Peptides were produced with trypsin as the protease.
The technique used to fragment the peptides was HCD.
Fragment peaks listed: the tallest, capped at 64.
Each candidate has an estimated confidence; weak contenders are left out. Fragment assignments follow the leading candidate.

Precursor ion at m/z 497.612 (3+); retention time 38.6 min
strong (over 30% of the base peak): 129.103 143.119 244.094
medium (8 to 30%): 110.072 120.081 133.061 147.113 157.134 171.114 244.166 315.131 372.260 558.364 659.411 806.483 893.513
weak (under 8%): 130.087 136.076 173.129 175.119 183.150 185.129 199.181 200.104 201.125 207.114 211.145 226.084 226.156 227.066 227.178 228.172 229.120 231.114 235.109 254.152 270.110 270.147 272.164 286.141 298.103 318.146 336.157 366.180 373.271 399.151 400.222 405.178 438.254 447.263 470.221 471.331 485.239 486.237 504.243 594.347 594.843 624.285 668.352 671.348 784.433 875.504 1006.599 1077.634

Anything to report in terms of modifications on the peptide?
Nope.

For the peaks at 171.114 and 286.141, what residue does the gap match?
Observed difference: 115.027. Matching residue: aspartate (D). Residue mass: 115.027.

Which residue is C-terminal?
Lysine [K].

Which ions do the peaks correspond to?
147.113 (y1) | 244.166 (y2) | 372.260 (y3) | 471.331 (y4) | 558.364 (y5) | 659.411 (y6) | 806.483 (y7) | 893.513 (y8) | 447.263 (y8^2) | 1006.599 (y9) | 1077.634 (y10) | 171.114 (b2) | 286.141 (b3) | 485.239 (b5) | 129.103 (y1-18) | 130.087 (y1-17) | 226.156 (y2-18) | 875.504 (y8-18) | 438.254 (y8-18^2) | 594.347 (y11-18^2) | 594.843 (y11-17^2) | 143.119 (a2) | 157.134 (int(AI-28)) | 173.129 (int(IS-28)) | 185.129 (int(AI)) | 200.104 (int(QA)) | 201.125 (int(IS)) | 207.114 (int(SF-28)) | 228.172 (int(VK)) | 229.120 (int(LD)) | 235.109 (int(SF)) | 244.094 (int(DQ)) | 254.152 (int(AIS-18)) | 272.164 (int(AIS)) | 315.131 (int(DQA)) | 318.146 (int(SFT-18)) | 336.157 (int(SFT)) | 400.222 (int(QAIS)) | 120.081 (immonium F)

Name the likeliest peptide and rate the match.
GLDQAISFTSVKPK [99%]

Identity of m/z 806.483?
mz=806.483; ion=y7; description=the last 7 residues (FTSVKPK), charge 1+

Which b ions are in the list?
b2, b3 and b5.

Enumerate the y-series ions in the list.
y1, y2, y3, y4, y5, y6, y7, y8, y9 and y10.